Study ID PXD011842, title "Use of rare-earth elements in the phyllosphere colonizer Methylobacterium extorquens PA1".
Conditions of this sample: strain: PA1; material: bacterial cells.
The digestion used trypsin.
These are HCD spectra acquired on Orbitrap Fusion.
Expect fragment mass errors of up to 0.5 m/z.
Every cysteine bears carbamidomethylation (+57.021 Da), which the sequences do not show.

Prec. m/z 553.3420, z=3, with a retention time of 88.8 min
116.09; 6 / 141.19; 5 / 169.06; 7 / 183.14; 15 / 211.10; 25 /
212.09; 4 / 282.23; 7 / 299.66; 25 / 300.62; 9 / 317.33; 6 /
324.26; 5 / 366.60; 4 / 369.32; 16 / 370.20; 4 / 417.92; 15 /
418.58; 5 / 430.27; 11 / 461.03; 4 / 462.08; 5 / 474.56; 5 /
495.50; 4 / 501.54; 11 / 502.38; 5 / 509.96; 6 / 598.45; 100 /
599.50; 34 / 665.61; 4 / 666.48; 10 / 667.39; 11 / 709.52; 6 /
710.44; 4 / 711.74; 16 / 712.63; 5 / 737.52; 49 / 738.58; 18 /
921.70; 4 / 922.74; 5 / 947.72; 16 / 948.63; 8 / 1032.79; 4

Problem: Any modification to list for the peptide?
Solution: None to report.

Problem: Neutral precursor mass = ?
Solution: The calculation (m/z − 1.00728) × 3 returns 1657.004 Da.

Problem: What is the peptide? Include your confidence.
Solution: DRPALLAPLLPAIAAR
Confidence: high

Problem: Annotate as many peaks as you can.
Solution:
299.66  y6^2+
317.33  y3
369.32  b3
370.20  b3 isotope
417.92  b8^2+
430.27  y4
474.56  b9^2+
501.54  y5
502.38  y5 isotope
598.45  y6
599.50  y6 isotope
666.48  b6
709.52  a7
711.74  y7
712.63  y7 isotope
737.52  b7
738.58  b7 isotope
921.70  y9
947.72  b9
948.63  b9 isotope

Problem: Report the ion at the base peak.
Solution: It is y6 at m/z 598.45: the last 6 residues (PAIAAR), charge 1+.

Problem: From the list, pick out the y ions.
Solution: y3, y4, y5, y6, y7 and y9.

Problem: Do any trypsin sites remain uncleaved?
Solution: Zero missed sites.